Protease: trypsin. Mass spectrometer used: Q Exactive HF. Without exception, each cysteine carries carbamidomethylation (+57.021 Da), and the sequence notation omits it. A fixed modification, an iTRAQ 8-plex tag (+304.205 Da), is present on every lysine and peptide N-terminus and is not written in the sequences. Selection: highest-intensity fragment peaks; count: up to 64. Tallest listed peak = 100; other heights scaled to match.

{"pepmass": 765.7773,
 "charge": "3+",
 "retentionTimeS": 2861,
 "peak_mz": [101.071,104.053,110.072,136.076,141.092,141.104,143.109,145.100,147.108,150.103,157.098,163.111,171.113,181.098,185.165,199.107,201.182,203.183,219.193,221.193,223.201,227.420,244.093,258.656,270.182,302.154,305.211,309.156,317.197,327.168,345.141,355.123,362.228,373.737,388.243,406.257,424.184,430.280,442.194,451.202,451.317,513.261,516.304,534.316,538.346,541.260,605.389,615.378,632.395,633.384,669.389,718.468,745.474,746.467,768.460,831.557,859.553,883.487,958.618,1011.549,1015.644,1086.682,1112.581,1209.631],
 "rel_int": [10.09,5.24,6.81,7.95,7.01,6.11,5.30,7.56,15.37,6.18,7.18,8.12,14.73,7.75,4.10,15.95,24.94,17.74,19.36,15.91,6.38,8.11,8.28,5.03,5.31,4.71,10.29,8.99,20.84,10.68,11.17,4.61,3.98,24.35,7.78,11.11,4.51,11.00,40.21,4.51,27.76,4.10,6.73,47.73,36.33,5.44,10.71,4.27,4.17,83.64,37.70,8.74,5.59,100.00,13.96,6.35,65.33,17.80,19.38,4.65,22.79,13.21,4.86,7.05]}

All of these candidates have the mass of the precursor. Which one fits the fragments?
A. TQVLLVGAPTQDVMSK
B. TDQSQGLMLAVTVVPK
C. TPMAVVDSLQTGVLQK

The peptide is TQVLLVGAPTQDVMSK (A). b and y ions matched to peaks: 16 for A, 2 for B and 2 for C.

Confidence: 0.99
Identified fragments: 101.071 imm(Q), 104.053 imm(M), 157.098 internal VG, 171.113 internal PT-CO, 181.098 internal PT-H2O, 199.107 internal PT, 244.093 internal QD, 270.182 internal LVG, 305.211 intact tag, 309.156 internal PTQ-H2O, 327.168 internal PTQ, 345.141 internal TQD, 406.257 b1, 442.194 internal PTQD, 451.317 y1, 516.304 b2-H2O, 534.316 b2, 538.346 y2, 541.260 internal PTQDV, 605.389 a3, 615.378 b3-H2O, 633.384 b3, 669.389 y3, 746.467 b4, 768.460 y4, 831.557 a5, 859.553 b5, 883.487 y5, 958.618 b6, 1011.549 y6, 1015.644 b7, 1086.682 b8, 1112.581 y7, 1209.631 y8